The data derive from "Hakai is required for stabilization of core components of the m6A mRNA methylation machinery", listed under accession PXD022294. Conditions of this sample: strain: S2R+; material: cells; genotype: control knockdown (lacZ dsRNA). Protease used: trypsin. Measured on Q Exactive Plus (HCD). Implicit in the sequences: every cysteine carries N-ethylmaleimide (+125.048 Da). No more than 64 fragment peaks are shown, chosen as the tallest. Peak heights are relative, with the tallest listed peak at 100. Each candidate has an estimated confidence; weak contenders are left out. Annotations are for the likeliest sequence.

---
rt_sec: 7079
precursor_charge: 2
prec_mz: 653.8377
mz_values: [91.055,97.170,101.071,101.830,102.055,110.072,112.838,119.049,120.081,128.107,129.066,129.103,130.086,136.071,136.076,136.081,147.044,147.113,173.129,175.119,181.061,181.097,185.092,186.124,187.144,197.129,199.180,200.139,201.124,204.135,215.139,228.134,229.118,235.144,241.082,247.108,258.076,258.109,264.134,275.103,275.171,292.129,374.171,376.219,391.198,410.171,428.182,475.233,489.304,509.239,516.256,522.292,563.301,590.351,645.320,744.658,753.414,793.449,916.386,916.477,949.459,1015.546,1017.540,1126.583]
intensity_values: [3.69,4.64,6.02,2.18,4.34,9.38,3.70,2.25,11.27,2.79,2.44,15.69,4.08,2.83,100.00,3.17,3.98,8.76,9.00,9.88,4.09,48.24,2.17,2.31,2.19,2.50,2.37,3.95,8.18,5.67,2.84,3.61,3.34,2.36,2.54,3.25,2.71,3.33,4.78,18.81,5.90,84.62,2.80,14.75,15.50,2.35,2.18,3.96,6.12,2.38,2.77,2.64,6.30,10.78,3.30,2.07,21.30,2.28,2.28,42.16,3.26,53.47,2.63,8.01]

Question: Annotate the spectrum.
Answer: 136.08 imm Y, 292.13 b2+, 1015.55 y9+, 916.48 y8+, 753.41 y7+, 275.10 b2-NH3+, 129.10 y1-H2O+, 391.20 b3+, 376.22 y4+, 590.35 y6+, 147.11 y1+, 1126.58 y10-NH3+, 563.30 y10-H2O++, 489.30 y5+, 101.07 imm Q, 275.17 y3+, 204.14 y2+, 264.13 a2+, 130.09 y1-NH3+, 200.14 int QV-CO, 228.13 int QV, 645.32 precursor-NH3++, 215.14 int TL, 374.17 b3-NH3+, 197.13 int TL-H2O, 129.07 int AG, 410.17 int YYT-H2O, 186.12 y2-H2O+, 187.14 int TL-CO, 428.18 int YYT

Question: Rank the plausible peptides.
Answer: YQVYYTLTAGK (prob. 99%)

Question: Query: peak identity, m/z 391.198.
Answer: The signal at m/z 391.198 is annotated b3+: the first 3 residues (YQV), charge 1+.

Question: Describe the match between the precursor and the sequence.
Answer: Since the calculated m/z is 653.8375, the error works out to +0.3 ppm.

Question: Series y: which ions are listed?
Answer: y1, y2, y3, y4, y5, y6, y7, y8 and y9.